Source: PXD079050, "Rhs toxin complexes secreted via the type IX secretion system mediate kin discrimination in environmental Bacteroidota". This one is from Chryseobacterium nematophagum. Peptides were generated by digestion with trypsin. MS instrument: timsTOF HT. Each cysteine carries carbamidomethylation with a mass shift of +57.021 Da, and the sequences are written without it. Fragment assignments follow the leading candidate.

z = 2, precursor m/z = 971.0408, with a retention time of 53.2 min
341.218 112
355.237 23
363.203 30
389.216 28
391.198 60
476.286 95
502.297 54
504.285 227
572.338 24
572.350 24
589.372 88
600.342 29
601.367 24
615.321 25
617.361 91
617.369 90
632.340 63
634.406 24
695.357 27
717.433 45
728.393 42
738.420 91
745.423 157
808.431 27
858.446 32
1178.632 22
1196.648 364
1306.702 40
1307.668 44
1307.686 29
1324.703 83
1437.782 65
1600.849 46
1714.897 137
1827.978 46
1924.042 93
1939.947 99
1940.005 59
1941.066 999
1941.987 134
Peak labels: 389.216 [y4] | 502.297 [y5 +L] | 601.367 [y6 +V] | 738.420 [y7 +H] | 1196.648 [y11] | 1324.703 [y12 +Q] | 1437.782 [y13 +I] | 1600.849 [y14 +Y] | 1714.897 [y15 +N] | 1827.978 [y16 +L] | 341.218 [b3 +LLN] | 504.285 [b4 +Y] | 617.369 [b5 +I] | 745.423 [b6 +Q] | 1178.632 [y11-H2O] | 1306.702 [y12-H2O] | 1307.668 [y12-NH3] | 600.342 [b5-NH3] | 728.393 [b6-NH3] | 476.286 [a4] | 589.372 [a5] | 717.433 [a6] | 1941.066 [prec] | 391.198 [int(LNY)] | 695.357 [int(PDFVHV)]
Possible peptides:
* LLNYIQPDFVHVLANGK [0.99]
Chemical formula: C91H141N23O24
Theoretical neutral mass: 1940.0520 Da
Matched intensity: 80%
From protein: Fe-S cluster assembly ATPase SufC (sufC, A0A3M7TCE6)
Position in protein: 208-224
Protein's organism: Chryseobacterium nematophagum
Order taken from the database: P7-V10, A14-K17